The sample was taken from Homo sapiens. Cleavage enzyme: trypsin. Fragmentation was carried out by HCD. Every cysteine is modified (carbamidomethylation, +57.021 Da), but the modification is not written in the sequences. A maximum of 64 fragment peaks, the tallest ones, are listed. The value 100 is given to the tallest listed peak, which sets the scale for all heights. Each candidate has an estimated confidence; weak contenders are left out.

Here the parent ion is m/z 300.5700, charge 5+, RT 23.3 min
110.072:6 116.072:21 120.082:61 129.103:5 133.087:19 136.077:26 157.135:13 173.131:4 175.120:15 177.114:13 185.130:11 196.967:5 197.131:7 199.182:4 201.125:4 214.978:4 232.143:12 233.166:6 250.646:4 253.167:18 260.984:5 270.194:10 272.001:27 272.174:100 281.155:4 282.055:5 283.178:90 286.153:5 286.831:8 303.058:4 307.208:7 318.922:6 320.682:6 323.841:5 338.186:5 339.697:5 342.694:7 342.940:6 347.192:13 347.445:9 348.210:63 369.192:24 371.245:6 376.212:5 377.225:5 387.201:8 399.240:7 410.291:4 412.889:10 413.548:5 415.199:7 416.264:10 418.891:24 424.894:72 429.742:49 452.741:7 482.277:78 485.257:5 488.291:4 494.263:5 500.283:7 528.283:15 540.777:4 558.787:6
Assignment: IIREEYGRLHGR [90%]
Mods: none
Chemical formula: C65H107N23O18
Calculated mass: 1497.8164 Da
Mass error: -1.9 ppm
Intensity explained: 31%
Bonds covered: 7 of 11
Protein match: Translation initiation factor eIF2B subunit beta (EIF2B2, P49770)
Location: 88-99
Taxon: Homo sapiens
Fragment ions:
y(1) 175.120
y(2) 232.143
y(6) 2+ 348.210
y(7) 2+ 429.742
y(7) 3+ 286.831
y(8) 2+ 494.263
y(9) 2+ 558.787
y(10) 3+ 424.894
y(6)-NH3 2+ 339.697
y(8)-H2O 2+ 485.257
a(2) 199.182
parent 3+ 500.283
internal IRE 399.240
internal REE 415.199
internal IREE 528.283
imm(H) 110.072
imm(Y) 136.077